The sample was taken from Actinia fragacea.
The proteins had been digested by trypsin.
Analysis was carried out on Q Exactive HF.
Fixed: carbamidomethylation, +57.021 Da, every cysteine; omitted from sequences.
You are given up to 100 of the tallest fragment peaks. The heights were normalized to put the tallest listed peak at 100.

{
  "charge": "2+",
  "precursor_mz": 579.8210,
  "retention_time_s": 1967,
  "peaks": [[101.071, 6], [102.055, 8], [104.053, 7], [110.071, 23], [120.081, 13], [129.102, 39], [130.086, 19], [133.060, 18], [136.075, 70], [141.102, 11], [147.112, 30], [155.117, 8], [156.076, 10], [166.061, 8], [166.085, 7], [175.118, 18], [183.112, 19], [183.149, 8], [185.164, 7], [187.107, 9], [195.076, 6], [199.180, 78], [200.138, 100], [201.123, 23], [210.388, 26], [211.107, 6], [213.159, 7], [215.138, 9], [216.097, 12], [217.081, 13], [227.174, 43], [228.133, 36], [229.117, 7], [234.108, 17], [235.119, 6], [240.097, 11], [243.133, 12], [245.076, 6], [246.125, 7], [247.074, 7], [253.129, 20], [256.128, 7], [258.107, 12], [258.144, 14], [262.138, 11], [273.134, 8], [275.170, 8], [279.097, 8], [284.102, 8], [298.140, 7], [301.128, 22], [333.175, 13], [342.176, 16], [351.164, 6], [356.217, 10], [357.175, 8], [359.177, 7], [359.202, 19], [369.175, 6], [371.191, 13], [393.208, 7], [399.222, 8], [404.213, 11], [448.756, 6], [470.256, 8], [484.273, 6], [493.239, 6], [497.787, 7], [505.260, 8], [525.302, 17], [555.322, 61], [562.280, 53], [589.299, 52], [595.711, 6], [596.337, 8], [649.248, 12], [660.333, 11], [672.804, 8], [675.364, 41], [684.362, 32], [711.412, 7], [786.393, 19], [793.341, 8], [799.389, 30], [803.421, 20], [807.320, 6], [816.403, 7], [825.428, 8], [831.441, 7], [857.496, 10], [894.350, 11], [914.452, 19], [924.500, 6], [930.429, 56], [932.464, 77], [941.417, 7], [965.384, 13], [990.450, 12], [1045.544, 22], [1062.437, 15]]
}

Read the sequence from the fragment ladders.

The precursor ion (m/z 579.8210, charge 2+) has a neutral mass of 1157.627 Da.

y ladder, starting at 19.018 for water plus a proton, read from the C-terminus:
y1 147.112: +128.094 = K
y2 262.138: +115.026 = D
y3 333.175: +71.037 = A
y4 404.213: +71.038 = A
y5 505.260: +101.047 = T
y6 562.280: +57.020 = G
y7 675.364: +113.084 = L/I
y8 803.421: +128.057 = Q
y9 932.464: +129.043 = E
y10 1045.544: +113.080 = L/I
What is left from the last y ion to MH+: 113.09 = L/I

b ions: N-terminus first, starting mass one proton (1.007):
b2 227.174: +226.167 = tentatively L/I + L/I
b3 356.217: +129.043 = E
b4 484.273: +128.056 = Q

The matching sequence is ILEQLGTAADK, which has a calculated mass of 1157.629 Da. These steps cannot tell L from I.

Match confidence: 99%
Annotated peaks: 147.112 = y1, 262.138 = y2, 333.175 = y3, 404.213 = y4, 505.260 = y5, 562.280 = y6, 675.364 = y7, 803.421 = y8, 932.464 = y9, 1045.544 = y10, 227.174 = b2, 356.217 = b3, 484.273 = b4, 129.102 = y1-H2O, 130.086 = y1-NH3, 273.134 = y6-NH3++, 786.393 = y8-NH3, 393.208 = y8-H2O++, 914.452 = y9-H2O, 199.180 = a2, 258.107 = internal AAD, 371.191 = internal LEQ, 101.071 = Imm-Q, 102.055 = Imm-E